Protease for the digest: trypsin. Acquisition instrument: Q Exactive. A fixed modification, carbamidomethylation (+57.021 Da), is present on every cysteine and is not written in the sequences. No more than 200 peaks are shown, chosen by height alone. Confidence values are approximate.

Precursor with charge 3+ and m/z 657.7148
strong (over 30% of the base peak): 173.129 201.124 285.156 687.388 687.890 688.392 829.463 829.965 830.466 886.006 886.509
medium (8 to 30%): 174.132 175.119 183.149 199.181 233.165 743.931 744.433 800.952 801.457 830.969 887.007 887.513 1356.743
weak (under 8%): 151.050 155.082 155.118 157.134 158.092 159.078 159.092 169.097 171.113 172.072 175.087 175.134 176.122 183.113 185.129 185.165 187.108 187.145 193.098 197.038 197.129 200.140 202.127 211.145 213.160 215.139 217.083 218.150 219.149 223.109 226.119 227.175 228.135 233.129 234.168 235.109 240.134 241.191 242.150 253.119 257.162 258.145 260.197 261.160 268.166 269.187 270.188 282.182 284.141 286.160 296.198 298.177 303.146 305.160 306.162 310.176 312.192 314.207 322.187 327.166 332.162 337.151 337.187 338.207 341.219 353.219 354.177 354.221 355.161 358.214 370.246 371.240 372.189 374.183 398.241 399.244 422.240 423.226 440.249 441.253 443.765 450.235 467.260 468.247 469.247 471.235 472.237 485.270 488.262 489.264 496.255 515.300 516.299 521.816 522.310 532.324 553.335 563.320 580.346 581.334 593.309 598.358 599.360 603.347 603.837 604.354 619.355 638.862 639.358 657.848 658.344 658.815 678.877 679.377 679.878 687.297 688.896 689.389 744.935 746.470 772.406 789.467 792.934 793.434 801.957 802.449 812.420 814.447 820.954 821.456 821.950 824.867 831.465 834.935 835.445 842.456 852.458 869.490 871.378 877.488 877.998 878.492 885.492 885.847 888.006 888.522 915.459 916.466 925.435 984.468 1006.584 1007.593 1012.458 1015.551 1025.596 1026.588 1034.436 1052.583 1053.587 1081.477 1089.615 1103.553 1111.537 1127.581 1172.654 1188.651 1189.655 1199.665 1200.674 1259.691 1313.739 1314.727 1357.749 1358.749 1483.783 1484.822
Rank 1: SLLGNLPAYRPGISPLFR (confidence 0.99)
Formula: C92H147N25O23; Theoretical neutral mass: 1970.1102 Da; Error: +6.3 ppm; Share of listed intensity explained: 82%; Backbone bonds with an ion: 14 of 17; Neutral mass: 1970.123 Da
Labelled peaks:
  173.129 a2
  886.509 y8
  829.965 y15^2 13C
  687.890 y12^2 13C
  687.388 y12^2
  829.463 y15^2
  201.124 b2
  886.006 y16^2
  830.466 y15^2 13C2
  285.156 int(LGN)
  688.392 y12^2 13C2
  887.513 y8 13C
  175.119 y1
  801.457 y14^2 13C
  830.969 y15^2 13C3
  800.952 y14^2
  233.165 int(LF-CO)
  744.433 y13^2 13C
  743.931 y13^2
  183.149 int(LP-CO)
  199.181 int(LL-CO)
  174.132 a2 13C
  1356.743 y12-NH3
  468.247 b5-NH3
  172.072 int(GN)
  801.957 y14^2 13C2
  1357.749 y12-NH3 13C
  744.935 y13^2 13C2
  820.954 y15-NH3^2
  200.140 int(NL-CO)
  488.262 int(PAYR)
  314.207 b3
  678.877 y12-NH3^2
  679.377 y12-NH3^2 13C
  202.127 b2 13C
  688.896 y12^2 13C3
  353.219 b4-H2O
  171.113 int(LG)
  821.456 y15-NH3^2 13C
  227.175 int(LL)
  398.241 int(LLGN)
  305.160 y2-NH3
  286.160 int(LGN) 13C
  638.862 y11^2
  877.998 y16-NH3^2 13C
  581.334 b6-NH3
  240.134 int(GIS-H2O)
  169.097 int(PA)
  1025.596 y9-NH3
  211.145 int(LP)
  296.198 b3-H2O
  261.160 int(LF)
  1358.749 y12-NH3 13C2
  598.358 b6
  888.522 y8 13C2
  532.324 y4
  228.135 int(NL)
  877.488 y16-NH3^2
  1188.651 y10-NH3
  183.113 b2-H2O
  515.300 y4-NH3
  1189.655 y10-NH3 13C
  878.492 y16-NH3^2 13C2
  282.182 int(LPA)
  619.355 y5
  603.347 y10^2
  467.260 b5-H2O
  485.270 b5
  869.490 y8-NH3
  298.177 int(ISP)
  469.247 b5-NH3 13C
  158.092 y1-NH3
  234.168 int(LF-CO) 13C
  489.264 int(PAYR) 13C
  580.346 b6-H2O
  155.082 int(PG)
  258.145 int(GIS)
  176.122 y1 13C
  235.109 int(AY)
  399.244 int(LLGN) 13C
  322.187 y2
  332.162 int(PAY)
  599.360 b6 13C
  789.467 y7
  1259.691 y11-NH3
  175.134 a2 13C2
  521.816 y9^2
  679.878 y12-NH3^2 13C2
  354.221 b4-H2O 13C
  358.214 y6-NH3^2
  268.166 int(PGI)
  443.765 y8^2
  306.162 y2-NH3 13C